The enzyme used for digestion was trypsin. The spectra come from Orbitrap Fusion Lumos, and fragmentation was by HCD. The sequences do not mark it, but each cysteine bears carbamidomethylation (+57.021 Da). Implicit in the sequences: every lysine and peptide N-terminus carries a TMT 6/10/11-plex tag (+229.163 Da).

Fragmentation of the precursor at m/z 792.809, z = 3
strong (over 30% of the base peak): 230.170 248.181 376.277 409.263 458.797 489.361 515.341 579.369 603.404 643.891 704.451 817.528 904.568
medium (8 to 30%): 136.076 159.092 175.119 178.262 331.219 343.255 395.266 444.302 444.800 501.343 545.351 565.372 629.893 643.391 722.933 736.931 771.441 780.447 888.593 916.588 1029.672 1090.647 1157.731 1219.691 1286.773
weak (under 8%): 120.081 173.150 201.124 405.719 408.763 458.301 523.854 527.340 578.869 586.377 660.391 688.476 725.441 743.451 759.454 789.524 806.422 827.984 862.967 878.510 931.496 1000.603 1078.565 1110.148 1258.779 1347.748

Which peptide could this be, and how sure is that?
TKEVIQEWSLTNIK
Confidence: 0.99

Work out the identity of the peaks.
376.277: y1 | 489.361: y2 | 603.404: y3 | 704.451: y4 | 904.568: y6 | 1090.647: y7 | 1219.691: y8 | 1347.748: y9 | 331.219: b1 | 688.476: b2 | 817.528: b3 | 409.263: b3++ | 916.588: b4 | 458.797: b4++ | 1029.672: b5 | 515.341: b5++ | 1157.731: b6 | 579.369: b6++ | 1286.773: b7 | 643.891: b7++ | 736.931: b8++ | 780.447: b9++ | 586.377: y3-NH3 | 771.441: b9-H2O++ | 827.984: b10-H2O++ | 878.510: b11-H2O++ | 789.524: a3 | 888.593: a4 | 1258.779: a7 | 201.124: internal SL | 159.092: imm. W | 230.170: intact tag

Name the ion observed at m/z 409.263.
At m/z 409.263: b3++, corresponding to the first 3 residues (TKE), charge 2+.

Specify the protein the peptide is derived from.
Talin 1 (Tln1, A0A8C2QN44), residues 344 to 357; the same sequence is also encoded elsewhere (other genes: 1).

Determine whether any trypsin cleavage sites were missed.
The peptide has 1, after K2.